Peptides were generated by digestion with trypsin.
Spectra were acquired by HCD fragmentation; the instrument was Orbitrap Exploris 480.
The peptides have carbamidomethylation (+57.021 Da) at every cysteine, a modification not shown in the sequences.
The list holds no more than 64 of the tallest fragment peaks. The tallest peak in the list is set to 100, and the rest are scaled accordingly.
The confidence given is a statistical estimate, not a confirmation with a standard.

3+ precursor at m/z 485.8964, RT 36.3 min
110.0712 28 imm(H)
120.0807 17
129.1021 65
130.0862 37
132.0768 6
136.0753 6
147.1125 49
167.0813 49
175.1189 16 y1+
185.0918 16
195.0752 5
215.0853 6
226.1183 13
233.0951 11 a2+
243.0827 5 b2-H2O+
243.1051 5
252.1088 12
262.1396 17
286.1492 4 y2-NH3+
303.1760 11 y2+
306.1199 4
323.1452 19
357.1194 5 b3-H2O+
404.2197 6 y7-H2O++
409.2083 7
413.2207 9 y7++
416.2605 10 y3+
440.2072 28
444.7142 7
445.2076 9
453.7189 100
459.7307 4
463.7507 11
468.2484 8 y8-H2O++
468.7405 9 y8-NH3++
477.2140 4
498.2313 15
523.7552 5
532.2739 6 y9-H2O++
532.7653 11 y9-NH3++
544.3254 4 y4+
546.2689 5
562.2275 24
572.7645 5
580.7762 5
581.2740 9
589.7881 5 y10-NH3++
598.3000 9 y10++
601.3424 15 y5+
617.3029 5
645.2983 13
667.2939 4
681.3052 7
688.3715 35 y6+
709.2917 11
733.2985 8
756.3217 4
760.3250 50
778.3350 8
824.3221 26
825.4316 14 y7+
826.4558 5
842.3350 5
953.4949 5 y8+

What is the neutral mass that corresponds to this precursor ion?
1454.667 Da, from (m/z − 1.00728) × 3.

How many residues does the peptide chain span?
12 amino acid residues.

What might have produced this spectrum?
EMNQQHSGQIQR
Probability correct: 99%

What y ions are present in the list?
y1, y2, y3, y4, y5, y6, y7, y8 and y10.